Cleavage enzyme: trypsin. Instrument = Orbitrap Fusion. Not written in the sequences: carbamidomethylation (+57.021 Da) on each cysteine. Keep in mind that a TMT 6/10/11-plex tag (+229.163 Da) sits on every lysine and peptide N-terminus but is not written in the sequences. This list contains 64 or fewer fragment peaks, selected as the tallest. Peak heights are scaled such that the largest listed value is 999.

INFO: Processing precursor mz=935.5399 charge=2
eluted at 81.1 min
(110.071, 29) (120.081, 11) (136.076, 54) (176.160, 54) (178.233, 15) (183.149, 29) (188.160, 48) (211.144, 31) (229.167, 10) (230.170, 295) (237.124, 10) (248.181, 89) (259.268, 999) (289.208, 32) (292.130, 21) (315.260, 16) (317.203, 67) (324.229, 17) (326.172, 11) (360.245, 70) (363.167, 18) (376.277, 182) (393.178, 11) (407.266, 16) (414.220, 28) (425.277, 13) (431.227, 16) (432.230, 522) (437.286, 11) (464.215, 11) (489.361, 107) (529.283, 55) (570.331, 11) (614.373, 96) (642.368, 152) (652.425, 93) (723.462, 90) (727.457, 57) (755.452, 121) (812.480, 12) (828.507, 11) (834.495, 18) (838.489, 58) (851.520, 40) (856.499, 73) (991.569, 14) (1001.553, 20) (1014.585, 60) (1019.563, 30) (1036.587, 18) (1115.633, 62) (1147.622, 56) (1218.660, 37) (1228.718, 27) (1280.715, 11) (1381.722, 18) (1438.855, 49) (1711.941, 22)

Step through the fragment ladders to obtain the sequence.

Converting the precursor at m/z 935.5399 (2+) to neutral mass gives 1869.065 Da.

The y-ion series, read from the C-terminus, with a start of 19.018 (water plus a proton):
y1 376.277: +357.259 = K(+229.16)
y2 489.361: +113.084 = L/I
y3 652.425: +163.064 = Y
y4 723.462: +71.037 = A
y5 851.520: +128.058 = Q
y6 1014.585: +163.065 = Y
y7 1115.633: +101.048 = T
y8 1228.718: +113.085 = L/I
y10 1438.855: +210.137 = maybe L/I + P; order not shown
Gap between the last y ion and the whole peptide (MH+): 431.22 = maybe D + S, after taking off the terminal +229.16; order not shown

The b-ion series, read from the N-terminus, with a start of 1.007 (one proton):
b1 317.203: +316.196 = S with the terminal +229.16
b2 432.230: +115.027 = D
b3 529.283: +97.053 = P
b4 642.368: +113.085 = L/I
b5 755.452: +113.084 = L/I
b6 856.499: +101.047 = T
b7 1019.563: +163.064 = Y
b8 1147.622: +128.059 = Q
b9 1218.660: +71.038 = A
b10 1381.722: +163.062 = Y
From: last b ion; to: whole peptide (MH+ - H2O); difference: 470.34 = maybe K(+229.16) + L/I; order not shown

The matched peptide reads SDPLLTYQAYLK and has a calculated mass of 1869.065 Da. The ladders do not distinguish L from I.

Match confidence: 99%
Ion assignments: Y immonium 136.076, int(PL-CO) 183.149, int(PL) 211.144, tag ion 230.170, a1 289.208, int(YQ) 292.130, b1 317.203, int(PLL) 324.229, int(DPL) 326.172, int(YQA) 363.167, y1 376.277, int(TYQ) 393.178, b2-H2O 414.220, int(PLLT) 425.277, b2 432.230, int(TYQA) 464.215, y2 489.361, b3 529.283, a4 614.373, b4 642.368, y3 652.425, y4 723.462, a5 727.457, b5 755.452, a6 828.507, y5-NH3 834.495, b6-H2O 838.489, y5 851.520, b6 856.499, a7 991.569, b7-H2O 1001.553, y6 1014.585, b7 1019.563, y7 1115.633, b8 1147.622, b9 1218.660, y8 1228.718, b10 1381.722, y10 1438.855